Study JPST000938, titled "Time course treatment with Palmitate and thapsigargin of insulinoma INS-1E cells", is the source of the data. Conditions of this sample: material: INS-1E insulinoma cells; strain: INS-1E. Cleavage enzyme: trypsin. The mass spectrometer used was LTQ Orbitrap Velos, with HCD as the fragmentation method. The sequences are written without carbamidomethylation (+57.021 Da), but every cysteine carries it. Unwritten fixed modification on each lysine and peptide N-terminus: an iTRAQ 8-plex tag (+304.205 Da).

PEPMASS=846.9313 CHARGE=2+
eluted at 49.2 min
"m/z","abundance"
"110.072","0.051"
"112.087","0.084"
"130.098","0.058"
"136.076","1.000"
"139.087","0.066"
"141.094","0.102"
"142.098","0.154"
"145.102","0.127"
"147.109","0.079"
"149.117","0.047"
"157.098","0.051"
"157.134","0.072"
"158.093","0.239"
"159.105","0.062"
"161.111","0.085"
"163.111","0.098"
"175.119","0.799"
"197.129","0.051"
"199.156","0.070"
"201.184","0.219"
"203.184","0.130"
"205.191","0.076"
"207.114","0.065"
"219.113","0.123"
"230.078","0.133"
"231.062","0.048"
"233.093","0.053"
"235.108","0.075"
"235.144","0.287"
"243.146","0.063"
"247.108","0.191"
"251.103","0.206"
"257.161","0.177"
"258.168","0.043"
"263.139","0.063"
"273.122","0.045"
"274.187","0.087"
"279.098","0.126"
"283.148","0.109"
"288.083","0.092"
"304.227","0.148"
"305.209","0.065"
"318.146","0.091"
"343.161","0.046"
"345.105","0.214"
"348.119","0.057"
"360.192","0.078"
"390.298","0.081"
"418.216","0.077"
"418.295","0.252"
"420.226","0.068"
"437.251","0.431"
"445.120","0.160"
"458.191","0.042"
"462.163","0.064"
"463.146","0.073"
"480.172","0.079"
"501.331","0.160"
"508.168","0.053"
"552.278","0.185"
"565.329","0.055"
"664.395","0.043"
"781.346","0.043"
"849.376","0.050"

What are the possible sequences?
LM(ox)YAIGGDDYVR (99%)

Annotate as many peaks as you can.
- 175.119: y1
- 274.187: y2
- 437.251: y3
- 552.278: y4
- 781.346: y7
- 418.295: b1
- 565.329: b2
- 158.093: y1-NH3
- 257.161: y2-NH3
- 420.226: y3-NH3
- 501.331: b2-CH4SO
- 664.395: b3-CH4SO
- 390.298: a1
- 207.114: YA-CO internal
- 230.078: GGD internal
- 231.062: DD internal
- 235.108: YA internal
- 235.144: YV-CO internal
- 251.103: DY-CO internal
- 263.139: YV internal
- 279.098: DY internal
- 288.083: GDD internal
- 343.161: IGGD internal
- 345.105: GGDD internal
- 112.087: R-NH3 immonium
- 136.076: Y immonium
- 305.209: cleaved tag
- 258.168: y2-NH3 isotope

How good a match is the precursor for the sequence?
With a calculated m/z of 846.9321, the error comes to -0.9 ppm.

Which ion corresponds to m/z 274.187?
m/z 274.187 = y2; the last 2 residues (VR), charge 1+.

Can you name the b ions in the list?
b1 and b2.